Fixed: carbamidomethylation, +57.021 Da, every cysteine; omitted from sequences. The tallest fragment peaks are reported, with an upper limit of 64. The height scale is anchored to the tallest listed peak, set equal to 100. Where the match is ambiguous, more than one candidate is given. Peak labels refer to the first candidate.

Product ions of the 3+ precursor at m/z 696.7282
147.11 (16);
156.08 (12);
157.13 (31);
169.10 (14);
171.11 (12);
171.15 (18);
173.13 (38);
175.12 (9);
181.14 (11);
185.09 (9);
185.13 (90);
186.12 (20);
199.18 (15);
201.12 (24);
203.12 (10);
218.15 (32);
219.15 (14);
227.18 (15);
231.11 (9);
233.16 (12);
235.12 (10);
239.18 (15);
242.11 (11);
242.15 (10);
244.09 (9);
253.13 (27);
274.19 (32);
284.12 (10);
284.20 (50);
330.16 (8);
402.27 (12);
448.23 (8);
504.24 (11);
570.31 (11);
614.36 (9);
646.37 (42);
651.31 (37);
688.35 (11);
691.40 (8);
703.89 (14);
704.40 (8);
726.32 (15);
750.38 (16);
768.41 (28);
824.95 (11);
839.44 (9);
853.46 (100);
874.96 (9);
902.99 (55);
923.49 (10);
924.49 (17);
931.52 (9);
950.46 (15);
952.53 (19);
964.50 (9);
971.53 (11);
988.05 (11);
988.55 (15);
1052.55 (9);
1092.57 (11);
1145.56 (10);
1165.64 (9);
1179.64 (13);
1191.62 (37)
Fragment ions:
- 147.11: y1
- 218.15: y2
- 402.27: y4
- 614.36: y6
- 646.37: y12^2
- 703.89: y13^2
- 768.41: y14^2
- 824.95: y15^2
- 853.46: y16^2
- 902.99: y17^2
- 952.53: y18^2
- 988.05: y19^2
- 185.13: b2
- 284.20: b3
- 971.53: b19^2
- 201.12: y2-NH3
- 157.13: a2
- 171.11: int. AV
- 284.12: int. PDA
- 988.55: y19^2+i
What it could be:
- IAVVGIEDPVRPEVPDAIAK (99%)
Molecular formula: C94H158N24O29; Error: +0.1 ppm; Intensity explained: 49%; Observed mass: 2087.163 Da; Order not shown by the fragments: P9-V14, P15-D16, A17-I18

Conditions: The material is from Homo sapiens. The fragmentation method was HCD.